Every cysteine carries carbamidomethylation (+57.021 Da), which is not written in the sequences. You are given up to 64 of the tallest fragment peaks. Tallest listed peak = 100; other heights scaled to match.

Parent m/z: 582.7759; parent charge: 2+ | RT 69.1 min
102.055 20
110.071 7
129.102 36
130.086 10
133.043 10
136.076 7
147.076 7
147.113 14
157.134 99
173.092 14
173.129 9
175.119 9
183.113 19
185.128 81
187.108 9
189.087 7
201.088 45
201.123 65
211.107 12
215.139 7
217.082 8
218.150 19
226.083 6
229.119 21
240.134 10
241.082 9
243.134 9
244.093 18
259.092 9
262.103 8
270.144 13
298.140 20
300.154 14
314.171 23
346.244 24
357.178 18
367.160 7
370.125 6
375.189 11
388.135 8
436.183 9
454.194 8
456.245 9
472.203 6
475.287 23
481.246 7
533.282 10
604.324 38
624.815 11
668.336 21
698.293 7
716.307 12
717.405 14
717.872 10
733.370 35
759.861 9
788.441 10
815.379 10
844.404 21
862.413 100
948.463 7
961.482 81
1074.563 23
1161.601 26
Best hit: SECALAFNPR (0.90)
Theoretical neutral mass: 1163.5393 Da; Mass error: -1.8 ppm; Measured neutral mass: 1163.537 Da
What each peak is: 604.324 y5, 102.055 immonium E, 717.405 y6, 533.282 y4, 788.441 y7, 133.043 immonium C(cam), 175.119 y1, 217.082 b2, 189.087 a2

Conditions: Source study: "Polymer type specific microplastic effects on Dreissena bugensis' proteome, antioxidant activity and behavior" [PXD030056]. Species of origin: Dreissena rostriformis bugensis. Recorded for this sample: material: digestive gland. Peptides were produced with trypsin as the protease. Note that the instrument was Q Exactive HF-X.